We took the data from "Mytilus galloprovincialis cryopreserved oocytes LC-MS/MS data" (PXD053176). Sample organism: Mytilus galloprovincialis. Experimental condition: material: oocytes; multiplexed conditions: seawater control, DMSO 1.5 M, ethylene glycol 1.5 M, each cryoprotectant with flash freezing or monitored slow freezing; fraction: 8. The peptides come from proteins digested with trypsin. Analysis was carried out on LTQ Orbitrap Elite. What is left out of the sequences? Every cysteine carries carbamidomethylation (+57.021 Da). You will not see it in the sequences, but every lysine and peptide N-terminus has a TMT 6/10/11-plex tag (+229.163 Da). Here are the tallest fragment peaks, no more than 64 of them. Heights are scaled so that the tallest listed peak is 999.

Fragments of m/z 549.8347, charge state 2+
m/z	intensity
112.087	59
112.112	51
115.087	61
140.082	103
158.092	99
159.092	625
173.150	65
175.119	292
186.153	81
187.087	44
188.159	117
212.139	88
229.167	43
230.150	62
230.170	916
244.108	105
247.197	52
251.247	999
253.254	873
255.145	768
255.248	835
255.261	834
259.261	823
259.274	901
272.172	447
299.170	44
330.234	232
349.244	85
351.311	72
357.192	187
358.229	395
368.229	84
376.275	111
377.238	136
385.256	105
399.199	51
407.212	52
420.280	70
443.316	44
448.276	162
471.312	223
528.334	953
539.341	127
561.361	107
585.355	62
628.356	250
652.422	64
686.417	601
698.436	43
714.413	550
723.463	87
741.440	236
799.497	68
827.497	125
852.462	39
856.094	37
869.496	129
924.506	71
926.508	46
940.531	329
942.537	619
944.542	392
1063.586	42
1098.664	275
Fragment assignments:
528.334,b3
230.170,tag ion
255.145,y2-NH3
159.092,Imm-W
686.417,a4
714.413,b4
272.172,y2
358.229,b1
175.119,y1
1098.664,p
628.356,y5
741.440,y6
330.234,a1
471.312,b2
357.192,internal-LGW
827.497,b5
385.256,y3
158.092,y1-NH3
368.229,y3-NH3
112.087,Imm-R-NH3
443.316,a2
Peptide matches:
1. QLGWLPR: 0.99
Modifications: only the fixed ones; Calculated monoisotopic mass: 1097.6549 Da; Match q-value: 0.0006; Source protein: Glutathione S-transferase 3, mitochondrial (MGAL_10B073118, A0A8B6FZP1); Location: 136-142; Organism: Mytilus galloprovincialis; Measured neutral mass: 1097.655 Da